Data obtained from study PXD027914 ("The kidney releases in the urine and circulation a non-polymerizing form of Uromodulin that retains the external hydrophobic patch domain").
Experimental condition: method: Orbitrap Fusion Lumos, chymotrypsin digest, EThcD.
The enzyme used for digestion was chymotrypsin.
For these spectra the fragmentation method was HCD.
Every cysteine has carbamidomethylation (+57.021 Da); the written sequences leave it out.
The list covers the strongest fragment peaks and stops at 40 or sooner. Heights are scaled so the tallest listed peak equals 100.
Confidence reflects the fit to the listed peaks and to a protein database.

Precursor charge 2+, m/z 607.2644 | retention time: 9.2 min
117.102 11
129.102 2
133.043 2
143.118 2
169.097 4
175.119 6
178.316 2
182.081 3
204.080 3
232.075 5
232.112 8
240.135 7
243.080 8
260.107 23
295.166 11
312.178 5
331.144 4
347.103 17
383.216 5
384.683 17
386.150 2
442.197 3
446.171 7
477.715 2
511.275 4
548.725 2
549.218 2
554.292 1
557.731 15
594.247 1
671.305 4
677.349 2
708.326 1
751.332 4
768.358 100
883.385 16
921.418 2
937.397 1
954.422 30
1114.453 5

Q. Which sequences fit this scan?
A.
  VCADPCQAHR | near certain, 99%

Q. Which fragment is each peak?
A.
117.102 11 unknown
129.102 2 unknown
133.043 2 immonium C(cam)
143.118 2 unknown
169.097 4 unknown
175.119 6 y1
178.316 2 unknown
182.081 3 unknown
204.080 3 int. CA-CO
232.075 5 int. CA
232.112 8 a2
240.135 7 unknown
243.080 8 unknown
260.107 23 b2
295.166 11 unknown
312.178 5 y2
331.144 4 b3
347.103 17 int. CAD
383.216 5 y3
384.683 17 y6(2+)
386.150 2 int. PCQ
442.197 3 y7(2+)
446.171 7 b4
477.715 2 y8(2+)
511.275 4 y4
548.725 2 y9-H2O(2+)
549.218 2 y9-NH3(2+)
554.292 1 unknown
557.731 15 y9(2+)
594.247 1 int. PCQAH
671.305 4 y5
677.349 2 unknown
708.326 1 unknown
751.332 4 y6-NH3
768.358 100 y6
883.385 16 y7
921.418 2 unknown
937.397 1 y8-NH3
954.422 30 y8
1114.453 5 y9

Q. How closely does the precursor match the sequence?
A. We calculate m/z 607.2637, so the error is +1.2 ppm.

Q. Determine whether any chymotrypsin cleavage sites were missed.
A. None.